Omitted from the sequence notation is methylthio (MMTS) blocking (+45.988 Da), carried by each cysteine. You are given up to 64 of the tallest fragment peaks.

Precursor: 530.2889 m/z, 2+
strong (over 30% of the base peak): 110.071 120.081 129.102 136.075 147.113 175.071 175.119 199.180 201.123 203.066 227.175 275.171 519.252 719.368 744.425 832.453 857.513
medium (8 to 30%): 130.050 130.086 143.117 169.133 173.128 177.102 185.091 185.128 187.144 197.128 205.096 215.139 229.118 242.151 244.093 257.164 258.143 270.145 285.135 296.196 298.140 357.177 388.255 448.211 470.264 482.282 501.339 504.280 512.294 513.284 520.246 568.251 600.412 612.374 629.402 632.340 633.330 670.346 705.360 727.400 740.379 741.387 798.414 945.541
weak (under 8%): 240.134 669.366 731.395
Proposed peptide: DSLDQLLQK, almost certain, 99%
Mods: none; Formula: C45H78N12O17; Bond coverage: 7 of 8
Peaks accounted for: 147.113 [y1]; 275.171 [y2]; 388.255 [y3]; 501.339 [y4]; 629.402 [y5]; 744.425 [y6]; 857.513 [y7]; 203.066 [b2]; 129.102 [y1-H2O]; 130.086 [y1-NH3]; 258.143 [y2-NH3]; 612.374 [y5-NH3]; 727.400 [y6-NH3]; 298.140 [b3-H2O]; 175.071 [a2]; 357.177 [LDQ internal]; 470.264 [LDQL internal]

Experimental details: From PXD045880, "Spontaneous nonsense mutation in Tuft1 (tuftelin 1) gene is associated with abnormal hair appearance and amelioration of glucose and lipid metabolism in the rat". The sample is from Rattus norvegicus. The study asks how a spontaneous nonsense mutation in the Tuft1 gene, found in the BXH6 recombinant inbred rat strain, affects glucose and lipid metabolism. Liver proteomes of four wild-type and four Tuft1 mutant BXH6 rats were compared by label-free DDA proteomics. Conditions of this sample: strain: BXH6 recombinant inbred; material: liver; genotype: wild type. Proteolysis: trypsin. The fragmentation method was HCD, and the measurements were made on Orbitrap Exploris 480.